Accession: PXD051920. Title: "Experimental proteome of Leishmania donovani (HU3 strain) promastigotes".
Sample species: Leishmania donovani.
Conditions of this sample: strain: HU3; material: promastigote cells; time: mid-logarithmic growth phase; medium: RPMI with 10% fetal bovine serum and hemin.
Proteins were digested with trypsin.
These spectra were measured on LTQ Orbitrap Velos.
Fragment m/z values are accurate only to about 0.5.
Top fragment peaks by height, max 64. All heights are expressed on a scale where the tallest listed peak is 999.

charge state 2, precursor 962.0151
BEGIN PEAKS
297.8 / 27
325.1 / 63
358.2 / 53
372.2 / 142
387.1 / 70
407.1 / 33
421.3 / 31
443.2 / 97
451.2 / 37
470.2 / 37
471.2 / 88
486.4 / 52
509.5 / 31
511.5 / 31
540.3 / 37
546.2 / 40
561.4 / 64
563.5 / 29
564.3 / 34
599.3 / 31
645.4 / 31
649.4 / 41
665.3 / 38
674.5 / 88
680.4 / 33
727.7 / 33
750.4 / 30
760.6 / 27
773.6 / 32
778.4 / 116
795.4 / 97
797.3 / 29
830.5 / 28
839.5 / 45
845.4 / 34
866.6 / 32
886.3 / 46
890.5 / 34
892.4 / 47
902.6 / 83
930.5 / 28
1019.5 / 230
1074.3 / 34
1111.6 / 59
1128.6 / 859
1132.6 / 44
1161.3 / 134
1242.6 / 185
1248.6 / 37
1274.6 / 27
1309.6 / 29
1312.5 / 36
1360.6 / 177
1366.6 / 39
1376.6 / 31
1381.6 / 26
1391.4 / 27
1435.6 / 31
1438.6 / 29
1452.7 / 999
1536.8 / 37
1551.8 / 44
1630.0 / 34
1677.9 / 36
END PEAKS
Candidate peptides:
1. LEEVPLNPEEVINNSVK, very high, 99%
Cleavages seen: 10 of 16 | From protein: Mitochondrial intermediate peptidase, putative (CGC20_27700, A0A3Q8IKU0) | Measured neutral mass: 1922.016 Da | Order not fixed by the main ion series: L1-E3, P5-L6, N13-S15, V16-K17
Interpreted peaks: 561.4 (y5), 674.5 (y6), 773.6 (y7), 902.6 (y8), 1128.6 (y10), 1242.6 (y11), 1452.7 (y13), 1551.8 (y14), 372.2 (b3), 471.2 (b4), 795.4 (b7), 892.4 (b8), 1677.9 (b15), 1111.6 (y10-NH3), 778.4 (b7-NH3), 1132.6 (b10-H2O), 443.2 (a4), 540.3 (a5)